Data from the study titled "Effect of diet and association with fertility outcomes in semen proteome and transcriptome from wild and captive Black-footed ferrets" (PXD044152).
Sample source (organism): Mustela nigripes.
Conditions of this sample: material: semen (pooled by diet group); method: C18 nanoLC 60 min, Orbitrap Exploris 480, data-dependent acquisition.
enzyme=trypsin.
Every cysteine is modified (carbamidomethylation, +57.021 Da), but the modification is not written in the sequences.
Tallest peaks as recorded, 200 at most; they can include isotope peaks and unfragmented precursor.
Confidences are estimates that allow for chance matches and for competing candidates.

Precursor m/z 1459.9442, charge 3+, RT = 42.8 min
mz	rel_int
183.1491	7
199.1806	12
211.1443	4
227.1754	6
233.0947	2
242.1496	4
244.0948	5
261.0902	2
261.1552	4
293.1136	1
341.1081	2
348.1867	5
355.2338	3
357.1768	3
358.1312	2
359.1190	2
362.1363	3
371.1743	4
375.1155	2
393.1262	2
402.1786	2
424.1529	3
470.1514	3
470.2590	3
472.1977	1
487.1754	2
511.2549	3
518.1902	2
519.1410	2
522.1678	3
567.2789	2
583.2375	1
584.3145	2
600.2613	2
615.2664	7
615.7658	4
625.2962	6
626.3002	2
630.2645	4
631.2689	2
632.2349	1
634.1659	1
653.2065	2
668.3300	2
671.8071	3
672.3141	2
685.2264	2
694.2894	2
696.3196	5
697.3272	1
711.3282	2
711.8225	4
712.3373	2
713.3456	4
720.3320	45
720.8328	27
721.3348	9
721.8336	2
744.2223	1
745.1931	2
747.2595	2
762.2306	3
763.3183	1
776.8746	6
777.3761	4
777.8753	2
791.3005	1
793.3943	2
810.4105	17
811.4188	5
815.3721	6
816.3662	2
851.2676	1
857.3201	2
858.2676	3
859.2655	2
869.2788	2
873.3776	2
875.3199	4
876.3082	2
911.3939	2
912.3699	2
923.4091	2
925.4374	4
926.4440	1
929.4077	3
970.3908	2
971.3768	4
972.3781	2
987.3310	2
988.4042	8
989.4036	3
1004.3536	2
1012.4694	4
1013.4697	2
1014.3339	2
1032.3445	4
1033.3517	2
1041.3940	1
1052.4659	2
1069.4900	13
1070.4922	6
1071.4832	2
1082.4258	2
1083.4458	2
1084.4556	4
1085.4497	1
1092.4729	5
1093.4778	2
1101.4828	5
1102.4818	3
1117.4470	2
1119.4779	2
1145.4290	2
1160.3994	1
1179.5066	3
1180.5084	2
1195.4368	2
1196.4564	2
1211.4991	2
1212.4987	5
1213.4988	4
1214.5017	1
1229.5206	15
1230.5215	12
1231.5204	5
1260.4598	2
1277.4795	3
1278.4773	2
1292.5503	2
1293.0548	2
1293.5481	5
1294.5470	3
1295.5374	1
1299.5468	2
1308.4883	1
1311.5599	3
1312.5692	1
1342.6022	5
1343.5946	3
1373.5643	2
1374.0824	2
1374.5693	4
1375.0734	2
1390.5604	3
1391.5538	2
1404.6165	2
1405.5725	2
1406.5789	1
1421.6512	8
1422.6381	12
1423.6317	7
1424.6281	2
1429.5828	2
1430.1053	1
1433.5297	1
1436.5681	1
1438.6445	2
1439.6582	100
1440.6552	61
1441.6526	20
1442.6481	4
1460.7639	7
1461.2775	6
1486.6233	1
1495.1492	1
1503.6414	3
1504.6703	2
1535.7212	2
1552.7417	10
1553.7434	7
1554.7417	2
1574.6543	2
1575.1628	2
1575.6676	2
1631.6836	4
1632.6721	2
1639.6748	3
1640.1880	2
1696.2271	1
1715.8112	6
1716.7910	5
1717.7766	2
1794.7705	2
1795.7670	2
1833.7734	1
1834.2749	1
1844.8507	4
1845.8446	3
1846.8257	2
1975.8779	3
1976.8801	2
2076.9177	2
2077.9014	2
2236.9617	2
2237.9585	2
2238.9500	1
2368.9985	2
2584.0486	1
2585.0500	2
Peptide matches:
1. ILQDNECDIECLQYSEMCTMEYIPLCGSDGKNYSNK 90%
Modified residues: only the fixed ones; Chemical formula: C181H281N47O67S6; Explained intensity: 75%; Bonds covered: 28 of 35; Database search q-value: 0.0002
Peak assignments: y2+ = 261.1552; y3+ = 348.1867; y4+ = 511.2549; y5+ = 625.2962; y7+ = 810.4105; y8+ = 925.4374; y9+ = 1012.4694; y10+ = 1069.4900; y11+ = 1229.5206; y11++ = 615.2664; y12+ = 1342.6022; y12++ = 671.8071; y13+ = 1439.6582; y13++ = 720.3320; y14+ = 1552.7417; y14++ = 776.8746; y15+ = 1715.8112; y16+ = 1844.8507; y17+ = 1975.8779; y18+ = 2076.9177; y19+ = 2236.9617; y22++ = 1292.5503; y26++ = 1574.6543; b2+ = 227.1754; b3+ = 355.2338; b4+ = 470.2590; b6+ = 713.3456; b7+ = 873.3776; b8+ = 988.4042; b9+ = 1101.4828; b11+ = 1390.5604; b12+ = 1503.6414; b14+ = 1794.7705; y10-NH3+ = 1052.4659; y11-H2O+ = 1211.4991; y13-H2O+ = 1421.6512; y13-NH3+ = 1422.6381; y13-H2O++ = 711.3282; y13-NH3++ = 711.8225; y14-NH3+ = 1535.7212; y24-NH3++ = 1429.5828; b5-NH3+ = 567.2789; b6-NH3+ = 696.3196; b8-H2O+ = 970.3908; b8-NH3+ = 971.3768; b9-NH3+ = 1084.4556; b12-NH3+ = 1486.6233; a2+ = 199.1806; int(IP-CO) = 183.1491; int(IP) = 211.1443; int(TM) = 233.0947; int(LQ) = 242.1496; int(QD) = 244.0948; int(EM) = 261.0902; int(EY) = 293.1136; int(DNE-H2O) = 341.1081; int(LQD) = 357.1768; int(DNE) = 359.1190; int(TME) = 362.1363; int(PLC) = 371.1743; int(MCT-H2O) = 375.1155; int(MCT) = 393.1262; int(CLQ) = 402.1786; int(MEY) = 424.1529; int(QDNE) = 487.1754; int(ECDI) = 518.1902; int(EMCT) = 522.1678; y11++ isotope = 615.7658; y5+ isotope = 626.3002; y12++ isotope = 672.3141; b6-NH3+ isotope = 697.3272; y13++ isotope = 720.8328; y13++ 2nd isotope = 721.3348; y13++ 3rd isotope = 721.8336; y14++ isotope = 777.3761; y14++ 2nd isotope = 777.8753; y7+ isotope = 811.4188; y8+ isotope = 926.4440; b8-NH3+ isotope = 972.3781; b8+ isotope = 989.4036; y9+ isotope = 1013.4697; y10+ isotope = 1070.4922; b9-NH3+ isotope = 1085.4497; b9+ isotope = 1102.4818; y11+ isotope = 1230.5215; y11+ 2nd isotope = 1231.5204; y22++ isotope = 1293.0548; y22++ 2nd isotope = 1293.5481; y12+ isotope = 1343.5946; b11+ isotope = 1391.5538; y13-NH3+ isotope = 1423.6317; y13-NH3+ 2nd isotope = 1424.6281; y13+ isotope = 1440.6552; y13+ 2nd isotope = 1441.6526; y13+ 3rd isotope = 1442.6481; y14+ isotope = 1553.7434; y14+ 2nd isotope = 1554.7417; y26++ isotope = 1575.1628; y26++ 2nd isotope = 1575.6676; b14+ isotope = 1795.7670; y16+ isotope = 1845.8446; y17+ isotope = 1976.8801; y19+ isotope = 2237.9585; y19+ 2nd isotope = 2238.9500